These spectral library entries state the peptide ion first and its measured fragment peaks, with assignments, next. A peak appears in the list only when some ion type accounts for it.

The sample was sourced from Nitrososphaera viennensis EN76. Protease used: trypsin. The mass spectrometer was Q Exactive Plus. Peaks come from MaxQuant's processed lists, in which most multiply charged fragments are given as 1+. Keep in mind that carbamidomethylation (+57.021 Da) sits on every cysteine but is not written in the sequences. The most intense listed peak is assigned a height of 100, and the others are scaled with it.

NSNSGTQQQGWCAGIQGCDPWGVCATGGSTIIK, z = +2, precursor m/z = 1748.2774
- 260.197 : 3 <y(2)>
- 561.358 : 2 <y(5)>
- 618.389 : 2 <y(6)>
- 671.278 : 3 <b(7)-H2O>
- 675.404 : 22 <y(7)>
- 776.446 : 18 <y(8)>
- 799.340 : 2 <b(8)-H2O>
- 800.320 : 3 <b(8)-NH3>
- 817.349 : 4 <b(8)>
- 847.489 : 15 <y(9)>
- 928.364 : 2 <b(9)-NH3>
- 945.404 : 3 <b(9)>
- 1007.519 : 56 <y(10)>
- 1106.586 : 12 <y(11)>
- 1163.607 : 44 <y(12)>
- 1429.724 : 2 <y(14)-NH3>
- 1446.746 : 100 <y(14)>
- 1459.591 : 3 <b(14)-NH3>
- 1561.758 : 8 <y(15)>
- 1572.661 : 2 <b(15)-NH3>
- 1778.820 : 43 <y(17)>
- 1889.864 : 18 <y(18)-NH3>
- 1906.854 : 2 <y(18)>
- 2076.973 : 35 <y(20)>
- 2148.030 : 4 <y(21)>
- 2551.147 : 24 <y(24)>
Match probability: 99%

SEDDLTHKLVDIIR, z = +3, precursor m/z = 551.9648
- 175.118 : 18 <y(1)>
- 189.087 : 100 <a(2)>
- 199.072 : 2 <b(2)-H2O>
- 217.082 : 59 <b(2)>
- 231.060 : 2 <int DD>
- 239.115 : 5 <int TH>
- 266.161 : 11 <int HK>
- 332.109 : 4 <b(3)>
- 401.287 : 29 <y(3)>
- 480.294 : 3 <int LTHK>
- 516.312 : 31 <y(4)>
- 615.383 : 38 <y(5)>
- 728.466 : 46 <y(6)>
- 856.561 : 50 <y(7)>
- 993.621 : 24 <y(8)>
- 1094.670 : 15 <y(9)>
- 1207.748 : 6 <y(10)>
- 1322.774 : 7 <y(11)>
- 1437.804 : 79 <y(12)>
- 1566.849 : 11 <y(13)>
Match probability: 99%

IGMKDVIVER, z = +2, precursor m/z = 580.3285
- 84.081 : 12 <imm K-NH3>
- 86.097 : 82 <imm L/I>
- 104.053 : 17 <imm M>
- 175.118 : 29 <y(1)>
- 523.786 : 17 <y(9)(2+)>
- 615.382 : 19 <y(5)>
- 730.407 : 100 <y(6)>
- 858.508 : 11 <y(7)>
Match probability: 99%

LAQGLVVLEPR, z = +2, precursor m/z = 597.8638
- 84.045 : 22 <imm E-H2O>
- 86.097 : 66 <imm L/I>
- 101.071 : 67 <imm Q>
- 157.134 : 38 <a(2)>
- 175.119 : 2 <y(1)>
- 185.128 : 27 <b(2)>
- 186.087 : 13 <int QG>
- 200.103 : 10 <int AQ>
- 255.145 : 9 <y(2)-NH3>
- 257.125 : 8 <int AQG>
- 272.172 : 95 <y(2)>
- 299.171 : 19 <int QGL>
- 313.186 : 7 <b(3)>
- 342.211 : 7 <a(4)>
- 370.208 : 17 <b(4)>
- 401.215 : 12 <y(3)>
- 455.297 : 6 <a(5)>
- 483.295 : 5 <b(5)>
- 514.299 : 42 <y(4)>
- 613.366 : 74 <y(5)>
- 712.435 : 94 <y(6)>
- 825.521 : 23 <y(7)>
- 882.540 : 100 <y(8)>
- 992.591 : 18 <y(9)-H2O>
- 993.564 : 11 <y(9)-NH3>
- 1010.595 : 16 <y(9)>
Match probability: 99%